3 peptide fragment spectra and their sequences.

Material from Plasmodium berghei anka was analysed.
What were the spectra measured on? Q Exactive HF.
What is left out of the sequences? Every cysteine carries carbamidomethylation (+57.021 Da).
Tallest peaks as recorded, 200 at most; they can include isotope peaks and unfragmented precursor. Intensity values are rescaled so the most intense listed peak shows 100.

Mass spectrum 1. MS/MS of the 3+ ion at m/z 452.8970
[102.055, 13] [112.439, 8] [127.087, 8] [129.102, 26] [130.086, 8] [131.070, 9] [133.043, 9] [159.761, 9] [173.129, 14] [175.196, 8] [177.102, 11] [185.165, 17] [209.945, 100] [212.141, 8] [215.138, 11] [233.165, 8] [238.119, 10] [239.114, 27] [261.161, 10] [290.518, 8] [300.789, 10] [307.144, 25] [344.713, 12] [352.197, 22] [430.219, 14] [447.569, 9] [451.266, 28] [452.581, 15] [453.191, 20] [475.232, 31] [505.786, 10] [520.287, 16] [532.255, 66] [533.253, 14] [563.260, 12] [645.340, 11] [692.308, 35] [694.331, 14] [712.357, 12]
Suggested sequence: THIVCTLGPACK (high, 99%)
Modifications: only the fixed ones
Calculated monoisotopic mass: 1355.6690 Da
Precursor mass error: +0.1 ppm
Intensity explained: 44%
Residues whose order the peaks leave open: T1-H2, C5-T6, P9-A10, C11-K12
Peak labels:
* 532.255 = y_5
* 475.232 = y_4
* 451.266 = b_4
* 239.114 = b_2
* 129.102 = y_1-H2O
* 307.144 = y_2
* 352.197 = b_3
* 533.253 = y_5 iso1
* 694.331 = b_6-H2O
* 712.357 = b_6
* 645.340 = y_6
* 238.119 = y_4++
* 133.043 = Imm-C(cam)
* 130.086 = y_1-NH3

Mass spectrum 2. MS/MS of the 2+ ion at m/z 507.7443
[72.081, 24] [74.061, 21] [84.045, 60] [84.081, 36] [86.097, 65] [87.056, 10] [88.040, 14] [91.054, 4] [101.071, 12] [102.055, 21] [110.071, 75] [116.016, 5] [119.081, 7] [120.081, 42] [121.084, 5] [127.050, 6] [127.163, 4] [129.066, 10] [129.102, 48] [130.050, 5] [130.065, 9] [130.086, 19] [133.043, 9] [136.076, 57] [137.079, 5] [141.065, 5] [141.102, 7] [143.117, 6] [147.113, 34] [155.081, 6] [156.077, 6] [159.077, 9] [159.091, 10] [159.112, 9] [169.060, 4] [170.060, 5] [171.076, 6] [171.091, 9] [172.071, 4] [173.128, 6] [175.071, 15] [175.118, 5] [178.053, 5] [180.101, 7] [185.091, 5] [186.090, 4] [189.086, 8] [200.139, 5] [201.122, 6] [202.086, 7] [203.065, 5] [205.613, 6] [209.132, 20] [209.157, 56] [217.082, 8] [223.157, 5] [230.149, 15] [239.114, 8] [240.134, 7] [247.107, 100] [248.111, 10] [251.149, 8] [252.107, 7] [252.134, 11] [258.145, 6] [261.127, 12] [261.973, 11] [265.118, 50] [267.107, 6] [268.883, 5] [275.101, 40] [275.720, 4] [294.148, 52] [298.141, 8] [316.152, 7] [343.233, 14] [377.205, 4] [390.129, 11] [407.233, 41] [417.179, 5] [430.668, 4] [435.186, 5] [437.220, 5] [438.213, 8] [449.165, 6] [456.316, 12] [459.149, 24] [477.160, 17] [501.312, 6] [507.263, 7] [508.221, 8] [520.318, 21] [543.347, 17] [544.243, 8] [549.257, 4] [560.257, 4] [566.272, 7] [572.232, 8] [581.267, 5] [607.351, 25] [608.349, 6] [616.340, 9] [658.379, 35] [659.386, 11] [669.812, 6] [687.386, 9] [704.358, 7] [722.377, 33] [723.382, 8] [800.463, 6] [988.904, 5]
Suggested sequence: EYDSLLM[Oxidation]K (high, 99%)
Modifications: oxidation on M7
Calculated monoisotopic mass: 1013.4739 Da
Precursor mass error: +0.1 ppm
Intensity explained: 48%
Residues whose order the peaks leave open: E1-Y2
Peak labels:
* 86.097 = Imm-L/I
* 84.045 = Imm-E-H2O
* 136.076 = Imm-Y
* 294.148 = y_2
* 265.118 = a_2
* 129.102 = y_1-H2O
* 407.233 = y_3
* 275.101 = b_2-H2O
* 84.081 = Imm-K-NH3
* 658.379 = y_6-CH4SO
* 147.113 = y_1
* 722.377 = y_6
* 607.351 = y_5
* 102.055 = a_1
* 520.318 = y_4
* 130.086 = y_1-NH3
* 543.347 = y_5-CH4SO
* 477.160 = b_4-H2O
* 230.149 = y_2-CH4SO
* 88.040 = Imm-D
* 343.233 = y_3-CH4SO
* 456.316 = y_4-CH4SO
* 659.386 = y_6-CH4SO iso1
* 390.129 = b_3-H2O
* 298.141 = DSL-H2O internal
* 723.382 = y_6 iso1
* 316.152 = DSL internal
* 608.349 = y_5 iso1
* 137.079 = Imm-Y iso1

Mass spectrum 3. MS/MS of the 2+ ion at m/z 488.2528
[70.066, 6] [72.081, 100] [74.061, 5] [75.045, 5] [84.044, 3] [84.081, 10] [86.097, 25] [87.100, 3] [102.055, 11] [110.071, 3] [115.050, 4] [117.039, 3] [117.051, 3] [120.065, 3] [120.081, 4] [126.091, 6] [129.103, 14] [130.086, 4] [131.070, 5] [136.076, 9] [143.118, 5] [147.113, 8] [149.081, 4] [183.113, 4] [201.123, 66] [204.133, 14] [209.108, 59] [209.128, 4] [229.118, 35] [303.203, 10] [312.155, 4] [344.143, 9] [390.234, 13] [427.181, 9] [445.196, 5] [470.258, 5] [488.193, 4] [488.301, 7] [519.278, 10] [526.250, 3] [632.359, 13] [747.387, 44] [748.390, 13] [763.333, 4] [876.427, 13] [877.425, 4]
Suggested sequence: IN[Deamidated]N[Deamidated]IEKDK (high, 99%)
Modifications: deamidation on N2 and deamidation on N3
Calculated monoisotopic mass: 974.4920 Da
Precursor mass error: -1.0 ppm
Intensity explained: 47%
Residues whose order the peaks leave open: I1-N2, K6-D7
Peak labels:
* 201.123 = a_2
* 747.387 = y_6
* 229.118 = b_2
* 86.097 = Imm-L/I
* 129.103 = y_1-H2O
* 390.234 = y_3
* 632.359 = y_5
* 748.390 = y_6 iso1
* 102.055 = Imm-E
* 519.278 = y_4
* 84.081 = Imm-K-NH3
* 344.143 = b_3
* 147.113 = y_1
* 130.086 = y_1-NH3
* 84.044 = Imm-E-H2O
* 87.100 = Imm-L/I iso1